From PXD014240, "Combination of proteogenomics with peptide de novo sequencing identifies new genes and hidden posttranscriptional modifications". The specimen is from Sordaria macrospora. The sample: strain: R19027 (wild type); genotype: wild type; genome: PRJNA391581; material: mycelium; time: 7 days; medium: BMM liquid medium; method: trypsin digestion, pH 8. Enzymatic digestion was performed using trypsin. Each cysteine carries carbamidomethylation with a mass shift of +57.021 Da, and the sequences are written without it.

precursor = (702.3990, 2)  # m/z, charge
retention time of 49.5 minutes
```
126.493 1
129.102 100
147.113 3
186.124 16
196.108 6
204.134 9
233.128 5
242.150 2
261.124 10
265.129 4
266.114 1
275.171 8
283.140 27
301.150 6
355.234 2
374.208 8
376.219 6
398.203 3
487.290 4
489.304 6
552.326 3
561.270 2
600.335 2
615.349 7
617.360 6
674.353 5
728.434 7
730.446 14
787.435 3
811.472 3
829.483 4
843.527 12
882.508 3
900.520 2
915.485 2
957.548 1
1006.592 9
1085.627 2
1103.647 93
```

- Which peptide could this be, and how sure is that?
  DGKPYILQLTAGK [confident]

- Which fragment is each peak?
  129.102 = y1-H2O, 147.113 = y1, 186.124 = y2-H2O, 204.134 = y2, 233.128 = int PY-CO, 242.150 = int LQ, 261.124 = int PY, 275.171 = y3, 283.140 = b3-H2O, 301.150 = b3, 355.234 = int ILQ, 374.208 = int PYI, 376.219 = y4, 398.203 = b4, 487.290 = int PYIL, 489.304 = y5, 552.326 = y10++, 561.270 = b5, 600.335 = y6-NH3, 615.349 = int PYILQ, 617.360 = y6, 674.353 = b6, 728.434 = int PYILQL, 730.446 = y7, 787.435 = b7, 843.527 = y8, 915.485 = b8, 1006.592 = y9, 1085.627 = y10-H2O, 1103.647 = y10

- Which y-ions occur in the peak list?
  y1, y2, y3, y4, y5, y6, y7, y8, y9 and y10.